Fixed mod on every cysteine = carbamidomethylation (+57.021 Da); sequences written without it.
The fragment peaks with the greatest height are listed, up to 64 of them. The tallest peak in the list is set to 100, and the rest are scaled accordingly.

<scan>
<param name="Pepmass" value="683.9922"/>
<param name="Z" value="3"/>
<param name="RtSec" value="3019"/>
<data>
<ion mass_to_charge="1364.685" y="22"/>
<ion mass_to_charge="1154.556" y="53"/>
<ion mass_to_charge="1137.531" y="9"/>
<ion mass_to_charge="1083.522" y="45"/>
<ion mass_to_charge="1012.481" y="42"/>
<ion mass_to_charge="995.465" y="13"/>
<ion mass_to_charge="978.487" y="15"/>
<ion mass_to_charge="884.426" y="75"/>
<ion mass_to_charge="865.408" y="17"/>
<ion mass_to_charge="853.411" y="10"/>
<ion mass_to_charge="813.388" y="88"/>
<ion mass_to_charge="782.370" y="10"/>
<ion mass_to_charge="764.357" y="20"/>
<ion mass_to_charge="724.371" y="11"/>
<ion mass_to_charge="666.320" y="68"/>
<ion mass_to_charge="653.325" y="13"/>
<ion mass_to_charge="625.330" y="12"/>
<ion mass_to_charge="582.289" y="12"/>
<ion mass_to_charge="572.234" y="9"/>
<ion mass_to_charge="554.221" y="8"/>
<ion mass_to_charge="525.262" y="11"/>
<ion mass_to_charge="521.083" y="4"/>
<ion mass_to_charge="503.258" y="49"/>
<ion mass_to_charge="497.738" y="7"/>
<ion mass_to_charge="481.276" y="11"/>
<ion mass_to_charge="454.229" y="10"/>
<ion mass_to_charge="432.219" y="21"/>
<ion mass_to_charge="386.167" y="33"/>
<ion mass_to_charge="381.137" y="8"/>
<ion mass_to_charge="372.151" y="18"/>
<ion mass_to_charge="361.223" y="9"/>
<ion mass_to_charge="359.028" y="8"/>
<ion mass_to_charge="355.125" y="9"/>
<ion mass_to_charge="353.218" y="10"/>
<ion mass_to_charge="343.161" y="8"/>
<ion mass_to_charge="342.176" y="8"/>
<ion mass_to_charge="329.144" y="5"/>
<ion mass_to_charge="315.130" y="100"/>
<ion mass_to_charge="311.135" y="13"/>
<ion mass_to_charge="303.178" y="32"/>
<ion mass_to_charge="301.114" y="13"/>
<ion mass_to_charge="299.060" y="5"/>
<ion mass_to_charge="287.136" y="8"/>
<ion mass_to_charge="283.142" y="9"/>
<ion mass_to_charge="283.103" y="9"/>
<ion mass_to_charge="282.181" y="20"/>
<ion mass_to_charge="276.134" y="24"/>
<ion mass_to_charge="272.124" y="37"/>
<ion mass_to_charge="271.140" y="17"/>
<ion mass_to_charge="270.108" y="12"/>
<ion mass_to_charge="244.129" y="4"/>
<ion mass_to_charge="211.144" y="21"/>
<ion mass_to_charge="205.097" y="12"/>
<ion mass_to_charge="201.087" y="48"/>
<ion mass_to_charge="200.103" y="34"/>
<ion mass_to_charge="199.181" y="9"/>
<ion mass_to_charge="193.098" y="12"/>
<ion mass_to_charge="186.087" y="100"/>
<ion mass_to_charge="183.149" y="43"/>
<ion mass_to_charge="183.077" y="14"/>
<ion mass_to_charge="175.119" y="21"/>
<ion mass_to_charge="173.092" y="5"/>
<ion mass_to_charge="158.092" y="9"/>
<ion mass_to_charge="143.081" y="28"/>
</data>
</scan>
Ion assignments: 175.119: y(1)+, 303.178: y(3)+, 432.219: y(4)+, 503.258: y(5)+, 666.320: y(6)+, 813.388: y(7)+, 884.426: y(8)+, 1012.481: y(9)+, 1083.522: y(10)+, 1154.556: y(11)+, 1364.685: y(13)+, 186.087: b(2)+, 315.130: b(3)+, 386.167: b(4)+, 995.465: y(9)-NH3+, 497.738: y(9)-H2O++, 1137.531: y(11)-NH3+, 554.221: b(6)-NH3+, 158.092: a(2)+, 287.136: a(3)+, 143.081: AA internal, 173.092: AE-CO internal, 183.077: AE-H2O internal, 183.149: PI-CO internal, 200.103: AQ internal, 201.087: AE internal, 211.144: PI internal, 270.108: GDP internal, 271.140: AAQ internal, 272.124: AEA internal, 282.181: PIA internal, 301.114: QGD internal, 311.135: EAQ-H2O internal, 329.144: EAQ internal, 342.176: AAQA internal, 353.218: PIAA internal, 372.151: AQGD internal, 481.276: PIAAQ internal
Candidate sequences:
1) [+43.0058]-AAEAQGDPIAAQAFYAEGAR, moderate, 80%
2) none of these, very low, 20%

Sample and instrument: The sample material stems from Caulobacter vibrioides. The sample: strain: NA1000 derivative; material: cells; extract: anti-FLAG co-immunoprecipitation after formaldehyde crosslinking. Cleavage enzyme: trypsin. Fragmentation: HCD; instrument: Q Exactive Plus.